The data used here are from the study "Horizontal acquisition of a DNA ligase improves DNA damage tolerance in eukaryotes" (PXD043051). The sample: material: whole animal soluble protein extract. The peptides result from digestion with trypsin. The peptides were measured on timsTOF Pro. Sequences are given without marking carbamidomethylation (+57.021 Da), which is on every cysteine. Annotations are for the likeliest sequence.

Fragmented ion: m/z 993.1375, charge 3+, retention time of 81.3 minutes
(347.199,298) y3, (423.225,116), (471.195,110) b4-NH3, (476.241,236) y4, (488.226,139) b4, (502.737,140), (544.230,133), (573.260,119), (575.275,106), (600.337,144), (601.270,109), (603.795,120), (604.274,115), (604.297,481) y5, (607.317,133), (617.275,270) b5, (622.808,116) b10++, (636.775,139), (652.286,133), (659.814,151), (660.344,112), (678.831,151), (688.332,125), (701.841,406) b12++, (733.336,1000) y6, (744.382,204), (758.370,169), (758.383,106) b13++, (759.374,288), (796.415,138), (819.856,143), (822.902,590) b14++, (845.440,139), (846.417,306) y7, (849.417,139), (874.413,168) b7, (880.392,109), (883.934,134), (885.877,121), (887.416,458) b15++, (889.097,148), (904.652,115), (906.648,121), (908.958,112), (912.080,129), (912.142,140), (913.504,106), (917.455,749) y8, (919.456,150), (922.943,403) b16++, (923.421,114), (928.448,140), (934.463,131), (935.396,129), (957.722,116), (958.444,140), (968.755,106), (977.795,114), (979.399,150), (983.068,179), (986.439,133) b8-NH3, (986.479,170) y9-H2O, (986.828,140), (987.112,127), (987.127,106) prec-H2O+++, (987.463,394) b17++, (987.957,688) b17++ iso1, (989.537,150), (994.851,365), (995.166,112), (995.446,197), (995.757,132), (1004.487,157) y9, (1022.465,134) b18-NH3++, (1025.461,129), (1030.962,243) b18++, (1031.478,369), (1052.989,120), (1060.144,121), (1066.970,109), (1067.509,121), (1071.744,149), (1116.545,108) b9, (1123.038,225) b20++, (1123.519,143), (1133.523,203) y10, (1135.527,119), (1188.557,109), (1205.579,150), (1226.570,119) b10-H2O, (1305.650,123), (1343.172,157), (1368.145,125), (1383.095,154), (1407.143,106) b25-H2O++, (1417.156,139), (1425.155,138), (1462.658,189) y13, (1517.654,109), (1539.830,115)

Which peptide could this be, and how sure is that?
- RAEMEKEELQSALEEAESALEQEEAK	near certain

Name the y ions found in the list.
y3, y4, y5, y6, y7, y8, y9, y10 and y13.

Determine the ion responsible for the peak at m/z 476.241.
That's y4 at m/z 476.241, in other words the last 4 residues (EEAK), charge 1+.

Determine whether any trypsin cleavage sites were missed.
Missed sites: 2, after R1 and K6.

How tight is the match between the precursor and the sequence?
A theoretical m/z of 993.1363 puts the error at +1.2 ppm.